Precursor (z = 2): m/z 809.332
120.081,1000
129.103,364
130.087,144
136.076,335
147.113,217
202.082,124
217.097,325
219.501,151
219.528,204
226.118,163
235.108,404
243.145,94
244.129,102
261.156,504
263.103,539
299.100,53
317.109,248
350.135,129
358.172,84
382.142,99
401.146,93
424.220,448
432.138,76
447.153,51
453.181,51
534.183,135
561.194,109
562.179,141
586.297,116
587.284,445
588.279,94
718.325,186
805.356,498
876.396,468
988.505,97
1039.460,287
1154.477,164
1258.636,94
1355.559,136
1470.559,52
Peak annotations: immonium F (120.081) | b2 (263.103) | y2 (261.156) | y6 (805.356) | y7 (876.396) | y3 (424.220) | y4 (587.284) | a2 (235.108) | y1-H2O (129.103) | immonium Y (136.076) | y8 (1039.460) | internal-DSN (317.109) | y1 (147.113) | y5 (718.325) | y9 (1154.477) | y1-NH3 (130.087) | b5-NH3 (562.179) | y11 (1355.559) | b3 (350.135) | internal-SN (202.082) | b5-H2O (561.194) | y2-NH3 (244.129) | internal-SMY (382.142) | y2-H2O (243.145) | internal-DSND (432.138) | internal-DSN-H2O (299.100) | b4-NH3 (447.153) | internal-YASM (453.181)
Top hit: FDSNDYASMYYNK (secure)
Modified residues: none | Calculated mass: 1616.6453 Da | Cleavages seen: 11 of 12 | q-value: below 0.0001 | Residues whose order the peaks leave open: F1-D2

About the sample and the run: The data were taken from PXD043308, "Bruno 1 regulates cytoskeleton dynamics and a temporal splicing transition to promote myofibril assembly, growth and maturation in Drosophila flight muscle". The sample analysed here came from Drosophila melanogaster. Enzymatic digestion was performed using trypsin. Fragmentation: HCD; instrument: Q Exactive HF.